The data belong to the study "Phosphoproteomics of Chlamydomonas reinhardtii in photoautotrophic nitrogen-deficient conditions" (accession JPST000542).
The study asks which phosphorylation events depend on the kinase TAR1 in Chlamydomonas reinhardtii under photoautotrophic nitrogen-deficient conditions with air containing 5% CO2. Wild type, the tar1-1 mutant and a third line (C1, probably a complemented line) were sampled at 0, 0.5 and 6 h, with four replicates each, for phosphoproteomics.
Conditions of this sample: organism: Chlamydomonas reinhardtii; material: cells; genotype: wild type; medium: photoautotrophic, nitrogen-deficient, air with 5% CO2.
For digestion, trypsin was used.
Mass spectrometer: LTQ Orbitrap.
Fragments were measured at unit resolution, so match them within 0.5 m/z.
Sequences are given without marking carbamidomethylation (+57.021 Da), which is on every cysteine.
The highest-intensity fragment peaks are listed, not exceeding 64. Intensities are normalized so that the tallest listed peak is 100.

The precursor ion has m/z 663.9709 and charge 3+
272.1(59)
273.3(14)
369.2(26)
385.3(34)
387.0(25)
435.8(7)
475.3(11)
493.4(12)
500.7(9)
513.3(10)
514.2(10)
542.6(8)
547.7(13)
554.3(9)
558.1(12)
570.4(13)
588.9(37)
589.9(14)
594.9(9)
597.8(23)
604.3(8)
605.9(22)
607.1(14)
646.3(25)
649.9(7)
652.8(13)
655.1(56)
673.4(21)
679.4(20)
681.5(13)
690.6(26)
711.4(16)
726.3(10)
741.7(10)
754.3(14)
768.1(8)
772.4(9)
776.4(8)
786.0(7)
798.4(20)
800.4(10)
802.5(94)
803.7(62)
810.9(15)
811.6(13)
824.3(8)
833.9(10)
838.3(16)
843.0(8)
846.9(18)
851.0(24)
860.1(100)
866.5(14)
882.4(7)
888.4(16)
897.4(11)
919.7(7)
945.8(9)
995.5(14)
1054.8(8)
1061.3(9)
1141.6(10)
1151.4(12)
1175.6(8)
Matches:
  DVTAPSPSGS(ph)AAAGGGGGGALPR (tentative)
  DVTAPS(ph)PSGSAAAGGGGGGALPR (speculative)
  DVTAPSPS(ph)GSAAAGGGGGGALPR (speculative)
The peaks do not settle the modification site.
Fragment matches (best match):
272.1,y2+
385.3,y3+
387.0,b4+
513.3,y5+
547.7,b13-H3PO4++
570.4,y6+
673.4,b16-H2O++
754.3,b20-H3PO4++ or y18++
768.1,b19++
798.4,y10+
802.5,y19++
810.9,b21-H3PO4++
838.3,y20++
851.0,b21-H2O++
860.1,b21++
888.4,y21++
1151.4,b14-H3PO4+